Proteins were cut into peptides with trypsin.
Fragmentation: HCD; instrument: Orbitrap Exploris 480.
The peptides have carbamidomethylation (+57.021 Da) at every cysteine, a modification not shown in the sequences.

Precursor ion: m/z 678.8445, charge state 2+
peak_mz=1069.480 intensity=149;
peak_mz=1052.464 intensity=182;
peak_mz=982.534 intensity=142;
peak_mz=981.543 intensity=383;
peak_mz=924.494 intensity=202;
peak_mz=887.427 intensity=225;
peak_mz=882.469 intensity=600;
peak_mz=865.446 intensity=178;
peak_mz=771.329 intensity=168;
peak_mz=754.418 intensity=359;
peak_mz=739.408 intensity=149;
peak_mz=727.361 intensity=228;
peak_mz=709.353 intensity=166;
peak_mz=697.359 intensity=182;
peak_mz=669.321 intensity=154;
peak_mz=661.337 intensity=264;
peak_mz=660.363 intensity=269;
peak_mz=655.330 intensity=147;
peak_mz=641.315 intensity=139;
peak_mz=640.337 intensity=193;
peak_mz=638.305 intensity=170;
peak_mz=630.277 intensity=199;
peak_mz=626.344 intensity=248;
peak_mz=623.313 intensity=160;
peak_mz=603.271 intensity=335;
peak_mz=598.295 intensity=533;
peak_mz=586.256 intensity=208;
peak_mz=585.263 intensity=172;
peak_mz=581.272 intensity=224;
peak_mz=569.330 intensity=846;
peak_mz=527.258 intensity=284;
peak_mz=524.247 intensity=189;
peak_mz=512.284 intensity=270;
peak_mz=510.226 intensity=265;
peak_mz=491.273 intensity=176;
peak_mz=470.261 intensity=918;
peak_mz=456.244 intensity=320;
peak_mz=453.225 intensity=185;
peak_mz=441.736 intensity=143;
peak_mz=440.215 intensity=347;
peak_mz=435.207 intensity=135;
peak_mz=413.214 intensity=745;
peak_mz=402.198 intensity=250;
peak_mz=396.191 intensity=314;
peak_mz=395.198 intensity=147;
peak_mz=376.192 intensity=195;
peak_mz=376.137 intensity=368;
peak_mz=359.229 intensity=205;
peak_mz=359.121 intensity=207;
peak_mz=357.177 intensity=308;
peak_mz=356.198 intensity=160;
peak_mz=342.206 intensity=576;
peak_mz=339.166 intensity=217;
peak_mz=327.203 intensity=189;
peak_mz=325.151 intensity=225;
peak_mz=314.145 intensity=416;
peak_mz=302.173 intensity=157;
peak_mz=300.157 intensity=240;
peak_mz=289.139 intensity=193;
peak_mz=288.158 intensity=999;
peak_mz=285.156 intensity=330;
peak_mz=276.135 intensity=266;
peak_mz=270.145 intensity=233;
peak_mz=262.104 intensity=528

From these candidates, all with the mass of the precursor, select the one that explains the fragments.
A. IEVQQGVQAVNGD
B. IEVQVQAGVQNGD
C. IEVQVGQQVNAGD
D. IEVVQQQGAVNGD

Selected: C, IEVQVGQQVNAGD. b and y ions with a match: 7 for A, 4 for B, 10 for C and 3 for D.

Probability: 0.99
Assigned peaks: [(262.104, "y3+"), (285.156, "internal QVG"), (314.145, "internal GQQ"), (327.203, "internal VQV"), (339.166, "internal EVQ-H2O"), (342.206, "b3+"), (357.177, "internal EVQ"), (359.121, "y4-NH3+"), (413.214, "internal QVGQ"), (456.244, "internal EVQV"), (470.261, "b4+"), (569.330, "b5+"), (585.263, "y6-H2O+"), (586.256, "y6-NH3+"), (603.271, "y6+"), (626.344, "b6+"), (754.418, "b7+"), (771.329, "y8-NH3+"), (865.446, "b8-NH3+"), (882.469, "b8+"), (887.427, "y9+"), (981.543, "b9+")]